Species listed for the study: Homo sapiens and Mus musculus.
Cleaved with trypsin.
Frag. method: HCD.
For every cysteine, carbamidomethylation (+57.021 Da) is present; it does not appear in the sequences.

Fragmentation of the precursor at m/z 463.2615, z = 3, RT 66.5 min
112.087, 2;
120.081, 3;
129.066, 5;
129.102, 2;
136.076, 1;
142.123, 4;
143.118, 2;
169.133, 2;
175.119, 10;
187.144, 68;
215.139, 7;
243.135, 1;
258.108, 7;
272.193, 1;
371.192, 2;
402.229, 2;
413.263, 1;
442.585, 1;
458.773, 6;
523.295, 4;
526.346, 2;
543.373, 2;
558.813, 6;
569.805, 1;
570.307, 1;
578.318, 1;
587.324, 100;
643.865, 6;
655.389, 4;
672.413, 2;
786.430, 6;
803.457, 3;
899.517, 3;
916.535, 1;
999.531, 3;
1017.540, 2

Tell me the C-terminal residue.
The residue is arginine (R).

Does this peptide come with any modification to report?
No, none to report.

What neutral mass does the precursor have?
Applying (m/z − 1.00728) × 3 yields 1386.763 Da.

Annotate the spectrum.
175.119	y1 +R
543.373	y4 +LVR
272.193	y4²⁺
672.413	y5 +E
803.457	y6 +M
402.229	y6²⁺
916.535	y7 +L
458.773	y7²⁺
523.295	y8²⁺ +E
558.813	y9²⁺ +A
587.324	y10²⁺ +G
643.865	y11²⁺ +I
215.139	b2 +TI
413.263	y3-NH3
526.346	y4-NH3
655.389	y5-NH3
786.430	y6-NH3
899.517	y7-NH3
578.318	y10-H2O²⁺
187.144	a2
129.066	internal GA
243.135	internal EL
258.108	internal GAE
371.192	internal IGAE
112.087	immonium R-NH3

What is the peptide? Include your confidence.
{"TIGAELMELVRR": 0.99}

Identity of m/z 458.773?
The peak at m/z 458.773 is the ion y7²⁺, which here means the last 7 residues (LMELVRR), charge 2+.

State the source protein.
NCK-interacting protein with SH3 domain (NCKIPSD, Q9NZQ3, Homo sapiens), residues 311 to 322; the same sequence is also encoded elsewhere (other genes: 1).

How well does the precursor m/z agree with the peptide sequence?
The m/z should be 463.2624 in theory, so the error is -1.9 ppm.